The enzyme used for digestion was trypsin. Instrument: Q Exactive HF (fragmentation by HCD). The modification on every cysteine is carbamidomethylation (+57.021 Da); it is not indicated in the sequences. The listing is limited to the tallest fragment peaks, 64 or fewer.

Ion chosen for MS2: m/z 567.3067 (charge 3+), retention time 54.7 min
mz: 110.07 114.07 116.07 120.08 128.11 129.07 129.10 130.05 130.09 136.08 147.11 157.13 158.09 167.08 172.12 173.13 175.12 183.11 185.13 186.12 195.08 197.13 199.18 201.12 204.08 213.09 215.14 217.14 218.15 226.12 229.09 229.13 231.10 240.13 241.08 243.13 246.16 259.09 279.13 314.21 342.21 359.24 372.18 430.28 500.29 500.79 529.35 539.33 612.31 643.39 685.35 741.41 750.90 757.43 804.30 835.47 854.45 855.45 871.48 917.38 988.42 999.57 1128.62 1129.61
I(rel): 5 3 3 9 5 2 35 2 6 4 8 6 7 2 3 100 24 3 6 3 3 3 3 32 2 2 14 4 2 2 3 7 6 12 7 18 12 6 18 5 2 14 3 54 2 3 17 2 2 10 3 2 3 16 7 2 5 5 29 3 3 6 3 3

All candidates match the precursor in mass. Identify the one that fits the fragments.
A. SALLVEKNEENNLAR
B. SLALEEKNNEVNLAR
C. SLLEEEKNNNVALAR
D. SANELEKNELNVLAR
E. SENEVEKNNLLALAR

C.

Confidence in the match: 0.99
Ions assigned: 157.13 = AL-CO internal, 158.09 = y1-NH3, 173.13 = a2, 175.12 = y1, 183.11 = b2-H2O, 185.13 = AL internal, 201.12 = b2, 215.14 = LE-CO internal, 229.09 = NN internal, 229.13 = y2-NH3, 231.10 = EE-CO internal, 241.08 = EE-H2O internal, 243.13 = LE internal, 246.16 = y2, 259.09 = EE internal, 314.21 = b3, 342.21 = y3-NH3, 359.24 = y3, 372.18 = LEE internal, 430.28 = y4, 500.29 = y9²⁺, 529.35 = y5, 643.39 = y6, 685.35 = y12-NH3²⁺, 757.43 = y7, 854.45 = y8-NH3, 855.45 = y8-NH3 iso1, 871.48 = y8, 999.57 = y9, 1128.62 = y10, 1129.61 = y10 iso1